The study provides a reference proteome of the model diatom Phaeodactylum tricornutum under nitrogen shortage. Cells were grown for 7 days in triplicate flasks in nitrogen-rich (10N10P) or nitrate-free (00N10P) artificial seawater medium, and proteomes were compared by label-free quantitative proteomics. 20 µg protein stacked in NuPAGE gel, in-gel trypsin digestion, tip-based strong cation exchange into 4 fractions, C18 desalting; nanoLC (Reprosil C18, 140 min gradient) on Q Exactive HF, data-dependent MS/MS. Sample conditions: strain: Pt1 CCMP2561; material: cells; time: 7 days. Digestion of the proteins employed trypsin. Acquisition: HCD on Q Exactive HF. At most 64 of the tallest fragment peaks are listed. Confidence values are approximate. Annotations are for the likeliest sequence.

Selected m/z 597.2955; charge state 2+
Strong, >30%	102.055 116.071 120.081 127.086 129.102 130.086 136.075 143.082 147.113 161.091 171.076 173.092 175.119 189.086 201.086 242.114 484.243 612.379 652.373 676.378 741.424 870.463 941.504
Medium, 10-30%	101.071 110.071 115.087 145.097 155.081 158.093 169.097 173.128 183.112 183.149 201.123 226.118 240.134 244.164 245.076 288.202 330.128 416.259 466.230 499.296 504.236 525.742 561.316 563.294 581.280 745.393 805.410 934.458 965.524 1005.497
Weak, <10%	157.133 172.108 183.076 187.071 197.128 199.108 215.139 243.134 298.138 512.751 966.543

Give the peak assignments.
{"175.119": "y1 +R", "288.202": "y2 +L", "416.259": "y3 +Q", "563.294": "y4 +M[+15.9949]", "676.378": "y5 +I", "934.458": "y7 +EE", "1005.497": "y8 +A", "189.086": "b2 +ST", "158.093": "y1-NH3", "499.296": "y4-CH4SO", "612.379": "y5-CH4SO", "741.424": "y6-CH4SO", "870.463": "y7-CH4SO", "941.504": "y8-CH4SO", "171.076": "b2-H2O", "242.114": "b3-H2O", "161.091": "a2", "330.128": "AEE internal", "101.071": "imm Q", "102.055": "imm E"}

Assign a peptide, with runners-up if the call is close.
STAEEIM[+15.9949]QLR
ID confidence: 0.99

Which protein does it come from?
Uncharacterized protein (PHATR_21006, B5Y3G3), residues 325 to 334.

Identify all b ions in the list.
b2.